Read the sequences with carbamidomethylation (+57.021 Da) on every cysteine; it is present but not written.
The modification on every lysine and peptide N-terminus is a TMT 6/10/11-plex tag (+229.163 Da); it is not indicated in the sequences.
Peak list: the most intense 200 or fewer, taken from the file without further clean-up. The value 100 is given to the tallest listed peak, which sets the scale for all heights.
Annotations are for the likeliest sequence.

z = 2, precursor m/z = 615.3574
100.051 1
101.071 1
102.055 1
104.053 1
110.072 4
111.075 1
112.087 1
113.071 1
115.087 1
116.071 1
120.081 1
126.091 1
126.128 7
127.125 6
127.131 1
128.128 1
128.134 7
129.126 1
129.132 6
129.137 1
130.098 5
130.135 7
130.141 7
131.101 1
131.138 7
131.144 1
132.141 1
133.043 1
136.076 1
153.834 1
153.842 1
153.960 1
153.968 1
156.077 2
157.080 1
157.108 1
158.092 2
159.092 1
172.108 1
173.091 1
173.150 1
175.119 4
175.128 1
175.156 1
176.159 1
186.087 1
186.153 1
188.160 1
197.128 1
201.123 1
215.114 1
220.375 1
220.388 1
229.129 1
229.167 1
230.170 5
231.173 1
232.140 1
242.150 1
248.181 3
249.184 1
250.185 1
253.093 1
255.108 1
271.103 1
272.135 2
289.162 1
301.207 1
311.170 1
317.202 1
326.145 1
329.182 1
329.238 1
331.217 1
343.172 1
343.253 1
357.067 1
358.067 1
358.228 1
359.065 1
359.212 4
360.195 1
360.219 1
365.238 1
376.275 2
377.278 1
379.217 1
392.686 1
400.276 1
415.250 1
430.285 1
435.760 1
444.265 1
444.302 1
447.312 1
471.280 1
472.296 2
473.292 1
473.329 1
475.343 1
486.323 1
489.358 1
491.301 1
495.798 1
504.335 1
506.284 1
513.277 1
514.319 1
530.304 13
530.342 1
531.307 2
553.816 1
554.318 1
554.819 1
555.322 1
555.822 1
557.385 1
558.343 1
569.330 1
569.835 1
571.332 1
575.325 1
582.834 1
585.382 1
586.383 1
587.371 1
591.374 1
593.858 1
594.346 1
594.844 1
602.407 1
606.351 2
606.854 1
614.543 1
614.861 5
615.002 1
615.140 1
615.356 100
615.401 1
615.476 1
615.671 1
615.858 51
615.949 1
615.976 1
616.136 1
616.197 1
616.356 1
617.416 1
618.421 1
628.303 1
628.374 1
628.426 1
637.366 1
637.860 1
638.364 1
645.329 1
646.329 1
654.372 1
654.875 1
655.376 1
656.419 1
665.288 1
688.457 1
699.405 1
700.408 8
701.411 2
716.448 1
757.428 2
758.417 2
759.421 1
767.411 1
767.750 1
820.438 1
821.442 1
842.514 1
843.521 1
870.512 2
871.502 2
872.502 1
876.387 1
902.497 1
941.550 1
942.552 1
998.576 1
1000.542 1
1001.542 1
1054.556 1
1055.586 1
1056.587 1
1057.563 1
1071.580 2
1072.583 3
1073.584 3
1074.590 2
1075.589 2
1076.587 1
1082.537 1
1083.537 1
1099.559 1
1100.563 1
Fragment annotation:
  175.12 y1 +R
  232.14 y2 +G
  289.16 y3 +G
  360.20 y4 +A
  530.30 y6 +GL
  645.33 y7 +D
  758.42 y8 +L
  871.50 y9 +L
  359.21 b1 +E
  472.30 b2 +L
  585.38 b3 +L
  700.41 b4 +D
  757.43 b5 +G
  870.51 b6 +L
  941.55 b7 +A
  998.58 b8 +G
  1055.59 b9 +G
  157.11 y1-H2O
  158.09 y1-NH3
  215.11 y2-NH3
  272.14 y3-NH3
  343.17 y4-NH3
  513.28 y6-NH3
  628.30 y7-NH3
  331.22 a1
  444.30 a2
  557.39 a3
  842.51 a6
  606.35 p-H2O++
  615.36 p++
  186.09 internal-AGG
  242.15 internal-GLA
  102.06 imm. E
  112.09 imm. R-NH3
  230.17 whole tag
  126.13 reporter
  127.13 reporter
  127.13 reporter
  128.13 reporter
  128.13 reporter
  129.13 reporter
  129.13 reporter
  129.14 reporter
  130.14 reporter
  130.14 reporter
  131.14 reporter
  131.14 reporter
  132.14 reporter isotope
  231.17 whole tag isotope
  360.22 b1 isotope
  531.31 y6 isotope
  586.38 b3 isotope
  606.85 p-H2O++ isotope
  646.33 y7 isotope
  701.41 b4 isotope
  759.42 y8 isotope
  843.52 a6 isotope
  872.50 y9 isotope
  942.55 b7 isotope
  1056.59 b9 isotope
Match: ELLDGLAGGR (confident)
Explained intensity: 64% | Measured neutral mass: 1228.700 Da

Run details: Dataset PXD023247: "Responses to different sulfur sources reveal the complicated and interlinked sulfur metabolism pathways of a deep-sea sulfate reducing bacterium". Species: Oceanidesulfovibrio marinus. Digestion enzyme: trypsin. Spectra were recorded on Q Exactive Plus using HCD fragmentation.